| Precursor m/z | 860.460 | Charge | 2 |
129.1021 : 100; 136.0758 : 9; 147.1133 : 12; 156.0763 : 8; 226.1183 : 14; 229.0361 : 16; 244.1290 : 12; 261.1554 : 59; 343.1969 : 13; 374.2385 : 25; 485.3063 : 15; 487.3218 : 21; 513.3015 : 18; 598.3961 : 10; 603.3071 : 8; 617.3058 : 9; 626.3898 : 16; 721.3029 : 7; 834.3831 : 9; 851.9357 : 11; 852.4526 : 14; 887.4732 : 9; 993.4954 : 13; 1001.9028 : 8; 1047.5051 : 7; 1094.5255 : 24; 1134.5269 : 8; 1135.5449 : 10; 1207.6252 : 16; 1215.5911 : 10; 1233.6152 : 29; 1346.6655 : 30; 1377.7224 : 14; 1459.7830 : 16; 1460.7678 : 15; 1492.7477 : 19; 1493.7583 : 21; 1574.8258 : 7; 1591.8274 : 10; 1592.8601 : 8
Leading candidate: KVDGLLTC[+57.0215]C[+57.0215]SVLINK
How sure: very high
Modified residues: carbamidomethylation on C8 and carbamidomethylation on C9; Molecular formula: C73H130N20O23S2; Theoretical neutral mass: 1718.9059 Da; Bond coverage: 13 of 14; From protein: N(G),N(G)-dimethylarginine dimethylaminohydrolase 1 (DDAH1, O94760); Measured neutral mass: 1718.905 Da; Order taken from the database: G4-L5
Assigned peaks:
129.1021 : 100 "y(1)-H2O"; 136.0758 : 9 "none"; 147.1133 : 12 "y(1)"; 156.0763 : 8 "none"; 226.1183 : 14 "none"; 229.0361 : 16 "none"; 244.1290 : 12 "y(2)-NH3"; 261.1554 : 59 "y(2)"; 343.1969 : 13 "b(3)"; 374.2385 : 25 "y(3)"; 485.3063 : 15 "a(5)"; 487.3218 : 21 "y(4)"; 513.3015 : 18 "b(5)"; 598.3961 : 10 "a(6)"; 603.3071 : 8 "none"; 617.3058 : 9 "b(11)++"; 626.3898 : 16 "b(6)"; 721.3029 : 7 "none"; 834.3831 : 9 "none"; 851.9357 : 11 "parent-NH3++"; 852.4526 : 14 "none"; 887.4732 : 9 "b(8)"; 993.4954 : 13 "y(8)"; 1001.9028 : 8 "none"; 1047.5051 : 7 "b(9)"; 1094.5255 : 24 "y(9)"; 1134.5269 : 8 "b(10)"; 1135.5449 : 10 "none"; 1207.6252 : 16 "y(10)"; 1215.5911 : 10 "b(11)-H2O"; 1233.6152 : 29 "b(11)"; 1346.6655 : 30 "b(12)"; 1377.7224 : 14 "y(12)"; 1459.7830 : 16 "b(13)"; 1460.7678 : 15 "none"; 1492.7477 : 19 "y(13)"; 1493.7583 : 21 "y(13) M+1"; 1574.8258 : 7 "none"; 1591.8274 : 10 "y(14)"; 1592.8601 : 8 "none"

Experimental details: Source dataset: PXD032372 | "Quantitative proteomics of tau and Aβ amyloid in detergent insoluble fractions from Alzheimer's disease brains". The sample under study is from Homo sapiens. Sample details: material: frontal cortex; clinical group: Alzheimer's disease. Proteolysis was carried out with Lys-N. Spectra were recorded on Orbitrap Eclipse using HCD fragmentation.